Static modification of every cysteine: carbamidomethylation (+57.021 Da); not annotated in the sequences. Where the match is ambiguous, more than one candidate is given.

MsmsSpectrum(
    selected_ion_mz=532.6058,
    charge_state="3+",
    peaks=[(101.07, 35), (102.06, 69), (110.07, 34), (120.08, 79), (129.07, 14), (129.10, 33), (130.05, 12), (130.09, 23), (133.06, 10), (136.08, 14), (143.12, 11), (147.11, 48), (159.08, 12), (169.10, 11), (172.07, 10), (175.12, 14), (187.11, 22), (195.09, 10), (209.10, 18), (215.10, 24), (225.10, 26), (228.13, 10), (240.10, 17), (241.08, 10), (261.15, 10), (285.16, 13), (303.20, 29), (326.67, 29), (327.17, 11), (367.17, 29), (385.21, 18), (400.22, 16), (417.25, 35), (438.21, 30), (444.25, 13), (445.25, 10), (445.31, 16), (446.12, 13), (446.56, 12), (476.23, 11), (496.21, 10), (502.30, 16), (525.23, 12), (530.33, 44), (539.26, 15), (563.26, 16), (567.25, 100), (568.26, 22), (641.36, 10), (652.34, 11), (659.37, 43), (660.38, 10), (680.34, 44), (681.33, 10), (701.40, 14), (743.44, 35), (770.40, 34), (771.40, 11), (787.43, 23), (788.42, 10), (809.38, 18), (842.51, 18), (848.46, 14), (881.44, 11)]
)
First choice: S[+79.9663]DILHYKENIRK
Probability correct: 0.80
Other candidates: SDILHY[+79.9663]KENIRK (prob. 0.15)
The site of the modification is ambiguous.
Observed mass: 1594.796 Da
Fragment matches for the leading candidate:
y1: 147.11
y4: 530.33
y5: 659.37
immonium H: 110.07
y1-18: 129.10
y2: 303.20
y6: 787.43
b6: 809.38
immonium Y: 136.08
y2-18: 285.16
y5-18: 641.36
y6+i: 788.42
y5+i: 660.38

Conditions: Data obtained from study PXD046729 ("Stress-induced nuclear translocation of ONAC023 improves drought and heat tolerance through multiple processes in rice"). The sample under study is from Oryza sativa. Sample details: strain: Zhonghua 11 (japonica); material: seedlings; extract: anti-FLAG immunoprecipitation, in-gel trypsin digest. MS/MS acquired on LTQ Orbitrap Velos. The fragment scans are low resolution (about ±0.5 m/z).